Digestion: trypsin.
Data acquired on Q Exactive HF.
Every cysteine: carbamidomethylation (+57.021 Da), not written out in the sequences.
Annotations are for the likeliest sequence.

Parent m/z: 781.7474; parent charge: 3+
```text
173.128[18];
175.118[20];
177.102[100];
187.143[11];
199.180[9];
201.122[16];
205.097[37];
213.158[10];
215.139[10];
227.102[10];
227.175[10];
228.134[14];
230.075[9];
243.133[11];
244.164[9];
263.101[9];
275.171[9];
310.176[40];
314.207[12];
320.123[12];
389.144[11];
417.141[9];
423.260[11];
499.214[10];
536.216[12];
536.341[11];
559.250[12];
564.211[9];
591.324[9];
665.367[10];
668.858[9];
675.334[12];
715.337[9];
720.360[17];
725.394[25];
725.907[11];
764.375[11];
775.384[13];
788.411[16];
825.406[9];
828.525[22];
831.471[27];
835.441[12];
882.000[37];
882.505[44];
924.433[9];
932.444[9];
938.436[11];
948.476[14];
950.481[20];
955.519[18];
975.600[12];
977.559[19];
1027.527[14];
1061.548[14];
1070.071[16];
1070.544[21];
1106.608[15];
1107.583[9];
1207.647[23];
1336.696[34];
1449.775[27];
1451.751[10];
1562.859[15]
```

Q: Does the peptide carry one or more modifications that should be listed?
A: Nope.

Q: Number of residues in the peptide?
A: A total of 20 residues.

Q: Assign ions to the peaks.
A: {"internal-TV-CO": 173.13, "a2+": 177.10, "internal-LL-CO": 199.18, "internal-TV": 201.12, "b2+": 205.10, "internal-VL": 213.16, "internal-LE-CO": 215.14, "internal-LL": 227.18, "internal-DN": 230.08, "internal-LE": 243.13, "internal-FD": 263.10, "y2+": 310.18, "internal-TVL": 314.21, "b3+": 320.12, "b4-NH3+": 417.14, "y3+": 423.26, "y4+": 536.34, "b5-NH3+": 564.21, "y11++": 668.86, "y12++": 725.39, "y14++": 831.47, "y15++": 882.00, "y15++ isotope": 882.51, "y16++": 955.52, "y8+": 977.56, "y18-NH3++": 1061.55, "y18++": 1070.07, "y9+": 1106.61, "y10+": 1207.65, "y11+": 1336.70, "y12+": 1449.78, "y13+": 1562.86}

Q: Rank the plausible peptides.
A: GFDNFTVLLETEGKQQLIYK (very strong)

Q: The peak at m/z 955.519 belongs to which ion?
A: The annotation at m/z 955.519 is y16++, which stands for the last 16 residues (FTVLLETEGKQQLIYK), charge 2+.

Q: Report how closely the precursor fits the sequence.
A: Expected m/z 781.7459; deviation +1.9 ppm.

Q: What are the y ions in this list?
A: y2, y3, y4, y8, y9, y10, y11, y12, y13, y14, y15, y16 and y18.

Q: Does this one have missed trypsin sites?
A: 1 altogether: after K14.